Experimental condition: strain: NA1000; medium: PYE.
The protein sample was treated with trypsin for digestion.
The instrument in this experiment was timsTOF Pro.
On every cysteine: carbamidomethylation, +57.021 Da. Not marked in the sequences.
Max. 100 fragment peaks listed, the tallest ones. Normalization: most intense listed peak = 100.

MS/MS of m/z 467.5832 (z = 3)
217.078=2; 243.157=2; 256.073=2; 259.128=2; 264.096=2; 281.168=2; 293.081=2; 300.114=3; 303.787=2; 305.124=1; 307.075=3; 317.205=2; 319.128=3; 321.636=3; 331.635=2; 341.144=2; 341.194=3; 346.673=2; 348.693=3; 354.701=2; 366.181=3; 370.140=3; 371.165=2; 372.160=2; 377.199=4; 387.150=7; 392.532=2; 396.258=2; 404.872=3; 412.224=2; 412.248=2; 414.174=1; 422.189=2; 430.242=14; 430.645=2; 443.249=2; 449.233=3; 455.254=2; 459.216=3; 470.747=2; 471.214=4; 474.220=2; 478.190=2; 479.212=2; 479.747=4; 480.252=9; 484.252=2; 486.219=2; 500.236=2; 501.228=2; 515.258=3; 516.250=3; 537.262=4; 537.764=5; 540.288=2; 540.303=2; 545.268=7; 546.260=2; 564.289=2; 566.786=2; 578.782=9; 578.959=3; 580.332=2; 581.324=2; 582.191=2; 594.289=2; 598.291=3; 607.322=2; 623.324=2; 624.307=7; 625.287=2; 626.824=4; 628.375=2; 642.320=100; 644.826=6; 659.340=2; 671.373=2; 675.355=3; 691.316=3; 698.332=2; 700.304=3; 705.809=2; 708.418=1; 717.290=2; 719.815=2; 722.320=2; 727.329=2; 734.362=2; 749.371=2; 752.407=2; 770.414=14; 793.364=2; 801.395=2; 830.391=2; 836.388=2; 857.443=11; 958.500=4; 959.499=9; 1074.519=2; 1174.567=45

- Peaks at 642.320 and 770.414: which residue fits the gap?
  The spacing of 128.094 matches lysine (K), whose residue mass is 128.095.

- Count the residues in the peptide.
  The peptide has 13 residues.

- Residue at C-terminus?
  Arginine, i.e. R.

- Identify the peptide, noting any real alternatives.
  IITDTSKPDGTPR
Confidence: 0.99
Lower-ranked matches: none

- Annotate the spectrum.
  430.242 y4 | 545.268 y5 | 642.320 y6 | 770.414 y7 | 857.443 y8 | 958.500 y9 | 479.747 y9^2+ | 537.262 y10^2+ | 1174.567 y11 | 443.249 b4 | 412.224 y4-H2O | 624.307 y6-H2O | 625.287 y6-NH3 | 752.407 y7-H2O | 377.199 y7-NH3^2+ | 470.747 y9-H2O^2+ | 578.782 y11-H2O^2+ | 537.764 y10^2+ iso1

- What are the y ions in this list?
  y4, y5, y6, y7, y8, y9, y10 and y11.